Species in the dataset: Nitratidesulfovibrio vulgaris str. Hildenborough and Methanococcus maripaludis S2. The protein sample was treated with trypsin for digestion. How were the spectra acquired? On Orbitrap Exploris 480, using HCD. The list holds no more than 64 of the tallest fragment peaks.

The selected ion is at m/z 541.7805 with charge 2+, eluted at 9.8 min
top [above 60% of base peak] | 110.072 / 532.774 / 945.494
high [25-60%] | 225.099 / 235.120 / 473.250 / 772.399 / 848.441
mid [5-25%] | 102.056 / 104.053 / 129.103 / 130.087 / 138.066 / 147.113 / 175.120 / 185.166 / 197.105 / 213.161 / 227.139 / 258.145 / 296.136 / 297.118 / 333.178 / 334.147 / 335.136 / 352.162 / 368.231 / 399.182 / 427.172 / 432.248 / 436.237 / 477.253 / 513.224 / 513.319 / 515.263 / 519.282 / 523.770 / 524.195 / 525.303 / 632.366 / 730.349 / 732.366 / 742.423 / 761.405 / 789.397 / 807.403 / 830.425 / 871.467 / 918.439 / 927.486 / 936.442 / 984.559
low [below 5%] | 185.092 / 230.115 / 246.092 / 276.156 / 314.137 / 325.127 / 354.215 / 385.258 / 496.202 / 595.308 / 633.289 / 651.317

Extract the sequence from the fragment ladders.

The precursor ion at m/z 541.7805 carries charge 2+, so its neutral mass is 1081.546 Da.

Here is the y series, read from the C-terminus and starting from water plus a proton (19.018):
y1 147.113: +128.095 = K
y2 276.156: +129.043 = E
y3 333.178: +57.022 = G
y4 432.248: +99.070 = V
y5 519.282: +87.034 = S
y6 632.366: +113.084 = L/I
y7 761.405: +129.039 = E
y8 848.441: +87.036 = S
y9 945.494: +97.053 = P
Delta mass, final y ion to intact peptide (MH+): 137.06 = H

b series, N-terminal residue first, counted from a proton (1.007):
b2 235.120: +234.113 = a gap, perhaps A + Y, or F + S, or H + P
b? 651.317: +416.197 = an unresolved gap
b? 807.403: +156.086 = a gap, perhaps R, or G + V
b? 936.442: +129.039 = E
Delta (MH+ - H2O - last b): 128.10 = K

The spectrum matches HPSELSVGEK, whose calculated mass is 1081.540 Da. The mass differences alone cannot distinguish L from I.

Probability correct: 99%
What each peak is: {"147.11": "y1 +K", "276.16": "y2 +E", "333.18": "y3 +G", "432.25": "y4 +V", "519.28": "y5 +S", "632.37": "y6 +L", "761.41": "y7 +E", "848.44": "y8 +S", "945.49": "y9 +P", "473.25": "y9++", "235.12": "b2 +HP", "651.32": "b6", "807.40": "b8 +VG", "936.44": "b9 +E", "129.10": "y1-H2O", "130.09": "y1-NH3", "258.15": "y2-H2O", "830.43": "y8-H2O", "927.49": "y9-H2O", "732.37": "b7-H2O", "789.40": "b8-H2O", "918.44": "b9-H2O", "532.77": "prec-H2O++", "185.09": "int. PS", "314.14": "int. PSE", "102.06": "imm(E)", "110.07": "imm(H)"}